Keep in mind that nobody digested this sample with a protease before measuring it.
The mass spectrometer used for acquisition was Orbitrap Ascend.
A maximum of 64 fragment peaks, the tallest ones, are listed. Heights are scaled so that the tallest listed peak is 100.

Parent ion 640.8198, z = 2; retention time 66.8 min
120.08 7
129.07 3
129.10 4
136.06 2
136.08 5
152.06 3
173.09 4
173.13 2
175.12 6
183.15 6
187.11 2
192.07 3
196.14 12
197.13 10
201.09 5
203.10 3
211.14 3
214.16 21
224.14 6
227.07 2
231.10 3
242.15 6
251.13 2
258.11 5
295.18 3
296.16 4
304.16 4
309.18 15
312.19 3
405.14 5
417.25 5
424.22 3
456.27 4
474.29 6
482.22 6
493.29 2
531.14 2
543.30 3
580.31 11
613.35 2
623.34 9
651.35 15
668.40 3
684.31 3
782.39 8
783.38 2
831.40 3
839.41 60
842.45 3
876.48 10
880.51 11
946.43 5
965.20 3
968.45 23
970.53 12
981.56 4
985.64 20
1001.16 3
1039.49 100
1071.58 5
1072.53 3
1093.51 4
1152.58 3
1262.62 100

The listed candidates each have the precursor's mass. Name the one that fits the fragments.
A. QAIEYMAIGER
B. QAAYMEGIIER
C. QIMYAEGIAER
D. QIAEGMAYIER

D = QIAEGMAYIER. The number of matched b and y ions is 5 for A, 5 for B, 5 for C and 11 for D.

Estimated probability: 99%
Peak labels: 175.12 [y1+], 304.16 [y2+], 417.25 [y3+], 580.31 [y4+], 651.35 [y5+], 782.39 [y6+], 839.41 [y7+], 968.45 [y8+], 1039.49 [y9+], 1152.58 [y10+], 242.15 [b2+], 224.14 [b2-H2O+], 295.18 [b3-H2O+], 296.16 [b3-NH3+], 424.22 [b4-H2O+], 482.22 [b5-NH3+], 214.16 [a2+], 173.09 [int. AE-CO], 201.09 [int. AE], 258.11 [int. AEG], 136.08 [imm. Y]